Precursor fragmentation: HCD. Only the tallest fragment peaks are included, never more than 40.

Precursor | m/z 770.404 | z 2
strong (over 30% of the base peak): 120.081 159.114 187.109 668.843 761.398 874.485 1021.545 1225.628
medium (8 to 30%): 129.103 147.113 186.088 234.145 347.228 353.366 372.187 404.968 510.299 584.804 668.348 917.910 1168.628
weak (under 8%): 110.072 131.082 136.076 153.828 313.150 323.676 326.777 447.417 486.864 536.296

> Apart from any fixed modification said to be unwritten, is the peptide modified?
No reportable modification.

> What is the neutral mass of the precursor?
With 1.00728 as the proton mass, (m/z − 1.00728) × 2 = 1538.793 Da.

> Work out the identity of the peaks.
y1 +K = 147.113, y2 +S = 234.145, y3 +L = 347.228, y4 +Y = 510.299, y6 +NH = 761.398, y7 +L = 874.485, y8 +F = 1021.545, y9 +F = 1168.628, y9(2+) = 584.804, y10 +G = 1225.628, b2 +SV = 187.109, b4 +QG = 372.187, y1-H2O = 129.103, y11-H2O(2+) = 668.348, y11-NH3(2+) = 668.843, a2 = 159.114, int. QG = 186.088, H immonium = 110.072, F immonium = 120.081, Y immonium = 136.076

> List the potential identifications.
SVQGFFLNHYLSK (high)

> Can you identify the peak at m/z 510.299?
For m/z 510.299, the assignment is y4: the last 4 residues (YLSK), charge 1+.

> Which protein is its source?
Prostaglandin reductase 3 (PTGR3, Q8N4Q0), residues 299 to 311.